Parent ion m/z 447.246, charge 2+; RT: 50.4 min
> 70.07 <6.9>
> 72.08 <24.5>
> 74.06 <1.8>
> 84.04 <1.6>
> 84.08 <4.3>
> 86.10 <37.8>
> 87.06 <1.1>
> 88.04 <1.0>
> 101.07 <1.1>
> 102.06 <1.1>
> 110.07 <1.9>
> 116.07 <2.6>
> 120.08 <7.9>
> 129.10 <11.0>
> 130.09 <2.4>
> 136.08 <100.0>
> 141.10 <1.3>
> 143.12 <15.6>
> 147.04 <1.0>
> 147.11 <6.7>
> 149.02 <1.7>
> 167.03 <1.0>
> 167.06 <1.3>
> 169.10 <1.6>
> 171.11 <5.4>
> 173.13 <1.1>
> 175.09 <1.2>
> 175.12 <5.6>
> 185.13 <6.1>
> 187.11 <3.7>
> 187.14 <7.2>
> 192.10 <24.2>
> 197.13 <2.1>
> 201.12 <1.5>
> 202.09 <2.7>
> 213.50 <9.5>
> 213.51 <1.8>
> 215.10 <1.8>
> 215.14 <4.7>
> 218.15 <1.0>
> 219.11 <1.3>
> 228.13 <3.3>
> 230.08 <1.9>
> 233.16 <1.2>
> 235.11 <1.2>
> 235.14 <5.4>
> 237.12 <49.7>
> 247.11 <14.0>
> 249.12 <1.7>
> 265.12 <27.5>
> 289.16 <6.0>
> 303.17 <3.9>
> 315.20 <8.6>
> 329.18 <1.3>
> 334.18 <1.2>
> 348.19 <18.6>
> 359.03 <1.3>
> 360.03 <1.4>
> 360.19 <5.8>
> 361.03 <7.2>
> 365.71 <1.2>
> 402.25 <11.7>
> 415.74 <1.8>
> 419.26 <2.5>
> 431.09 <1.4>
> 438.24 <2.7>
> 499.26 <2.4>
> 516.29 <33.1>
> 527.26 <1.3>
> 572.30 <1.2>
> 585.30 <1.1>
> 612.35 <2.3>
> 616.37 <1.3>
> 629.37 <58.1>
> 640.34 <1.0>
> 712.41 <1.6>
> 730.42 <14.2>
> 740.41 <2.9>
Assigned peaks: 74.06 = imm(T); 86.10 = imm(L/I); 87.06 = imm(N); 136.08 = imm(Y); 175.12 = y1; 187.14 = internal TL-CO; 197.13 = internal TL-H2O; 215.14 = internal TL; 228.13 = internal LN; 237.12 = a2; 247.11 = b2-H2O; 265.12 = b2; 289.16 = y2; 329.18 = internal TLN; 360.19 = b3-H2O; 365.71 = y6^2; 402.25 = y3; 438.24 = p-H2O^2; 499.26 = y4-NH3; 516.29 = y4; 612.35 = y5-NH3; 629.37 = y5; 712.41 = y6-H2O; 730.42 = y6
Potential peptides:
* YTLNLNR: 99%
Calculated monoisotopic mass: 892.4767 Da
Explained intensity: 64%
Bonds covered: 6 of 6
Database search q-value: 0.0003
Observed mass: 892.477 Da
Order not fixed by the main ion series: none

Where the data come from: Derived from Cryptococcus neoformans VNI. Experimental condition: strain: clinical isolate 2807 (VNI); material: cytoplasmic protein extract of yeast cells; medium: minimal medium. Protease used: trypsin. Data were collected on Q Exactive HF.